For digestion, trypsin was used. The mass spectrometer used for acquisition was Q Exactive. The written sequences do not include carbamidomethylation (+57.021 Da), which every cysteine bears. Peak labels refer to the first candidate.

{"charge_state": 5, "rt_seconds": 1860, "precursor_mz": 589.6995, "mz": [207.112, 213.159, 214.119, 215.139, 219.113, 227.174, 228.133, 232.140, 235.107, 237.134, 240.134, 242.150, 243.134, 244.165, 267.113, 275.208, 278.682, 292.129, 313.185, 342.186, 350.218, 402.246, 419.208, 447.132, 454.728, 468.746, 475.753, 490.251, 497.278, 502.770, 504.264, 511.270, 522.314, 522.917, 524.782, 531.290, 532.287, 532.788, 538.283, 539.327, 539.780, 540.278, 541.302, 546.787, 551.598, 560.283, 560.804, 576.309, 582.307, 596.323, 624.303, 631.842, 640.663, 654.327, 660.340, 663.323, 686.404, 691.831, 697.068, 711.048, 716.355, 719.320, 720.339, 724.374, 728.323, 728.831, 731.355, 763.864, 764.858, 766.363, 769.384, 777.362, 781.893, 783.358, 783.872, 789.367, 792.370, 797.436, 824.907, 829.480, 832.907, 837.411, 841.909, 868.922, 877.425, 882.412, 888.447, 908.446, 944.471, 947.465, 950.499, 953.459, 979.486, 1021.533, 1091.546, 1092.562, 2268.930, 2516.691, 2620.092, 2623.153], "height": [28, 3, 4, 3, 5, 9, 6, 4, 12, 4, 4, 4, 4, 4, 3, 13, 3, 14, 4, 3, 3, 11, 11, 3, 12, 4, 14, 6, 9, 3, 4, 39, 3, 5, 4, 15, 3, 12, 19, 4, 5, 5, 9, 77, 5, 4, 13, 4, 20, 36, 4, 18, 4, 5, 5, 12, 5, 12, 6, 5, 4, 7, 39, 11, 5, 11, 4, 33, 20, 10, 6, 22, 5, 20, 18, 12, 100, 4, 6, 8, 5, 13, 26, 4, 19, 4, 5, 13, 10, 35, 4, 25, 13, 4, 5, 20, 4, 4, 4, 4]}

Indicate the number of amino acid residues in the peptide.
27 amino acid residues.

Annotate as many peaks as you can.
275.208	y2 +KK
541.302	y4 +HE
944.471	y7 +HEH
1091.546	y8 +F
663.323	y10++ +YA
691.831	y11++ +G
720.339	y12++ +G
763.864	y13++ +S
792.370	y14++ +G
841.909	y15++ +V
877.425	y16++ +A
766.363	b6
950.499	b8 +IA
475.753	b8++
1021.533	b9 +A
511.270	b9++
1092.562	b10 +A
546.787	b10++
596.323	b11++ +V
631.842	b12++ +A
654.327	y10-H2O++
783.358	y14-H2O++
783.872	y14-NH3++
832.907	y15-H2O++
868.922	y16-NH3++
953.459	y18-H2O++
538.283	b10-NH3++
207.112	internal-YA-CO
214.119	internal-AAA
215.139	internal-IE-CO
219.113	internal-AF
228.133	internal-AVG
235.107	internal-YA
242.150	internal-AAV
243.134	internal-IE
292.129	internal-GYA
313.185	internal-AAAV

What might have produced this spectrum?
  HKIEEEIAAAVAVGSGGYAFHEHHEKK, 85%
  HKIEEEAIAAVAVGSGGYAFHEHHEKK, 10%
The peaks leave doubt about the order of one residue pair.

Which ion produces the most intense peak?
m/z 792.370 is identified as y14++, representing the last 14 residues (GSGGYAFHEHHEKK), charge 2+.